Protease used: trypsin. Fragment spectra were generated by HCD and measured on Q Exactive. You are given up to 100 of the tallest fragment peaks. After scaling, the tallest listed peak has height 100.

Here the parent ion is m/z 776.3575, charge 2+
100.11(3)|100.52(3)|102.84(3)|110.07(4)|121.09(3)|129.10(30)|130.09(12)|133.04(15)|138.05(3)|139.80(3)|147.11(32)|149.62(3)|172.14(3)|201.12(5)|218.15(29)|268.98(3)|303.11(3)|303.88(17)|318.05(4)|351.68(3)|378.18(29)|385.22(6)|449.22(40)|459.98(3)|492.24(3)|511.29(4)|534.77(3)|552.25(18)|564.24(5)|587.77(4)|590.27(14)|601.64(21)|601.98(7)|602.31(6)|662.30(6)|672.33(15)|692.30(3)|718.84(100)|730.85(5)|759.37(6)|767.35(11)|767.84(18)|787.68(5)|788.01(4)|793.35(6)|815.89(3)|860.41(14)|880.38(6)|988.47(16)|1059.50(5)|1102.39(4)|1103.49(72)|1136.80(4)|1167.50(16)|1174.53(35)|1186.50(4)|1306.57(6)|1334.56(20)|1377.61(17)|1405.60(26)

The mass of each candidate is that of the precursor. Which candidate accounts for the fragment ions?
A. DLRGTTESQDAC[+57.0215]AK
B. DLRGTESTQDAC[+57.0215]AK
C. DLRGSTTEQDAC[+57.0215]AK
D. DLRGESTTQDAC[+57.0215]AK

The answer is B. b and y ions with a match: 18 for A, 22 for B, 18 for C and 20 for D.

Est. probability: 99%
Annotated peaks: y1-H2O+ = 129.10; y1-NH3+ = 130.09; imm. C(cam) = 133.04; y1+ = 147.11; a2+ = 201.12; y2+ = 218.15; AC[+57.0215]A internal = 303.11; y3+ = 378.18; b3+ = 385.22; y4+ = 449.22; b10++ = 552.25; y5+ = 564.24; b11++ = 587.77; y12++ = 662.30; b6+ = 672.33; y6+ = 692.30; y13++ = 718.84; b7+ = 759.37; precursor-H2O++ = 767.35; precursor-NH3++ = 767.84; y7+ = 793.35; b8+ = 860.41; y8+ = 880.38; b9+ = 988.47; b10+ = 1103.49; y11+ = 1167.50; b11+ = 1174.53; y12-NH3+ = 1306.57; b12+ = 1334.56; a13+ = 1377.61; b13+ = 1405.60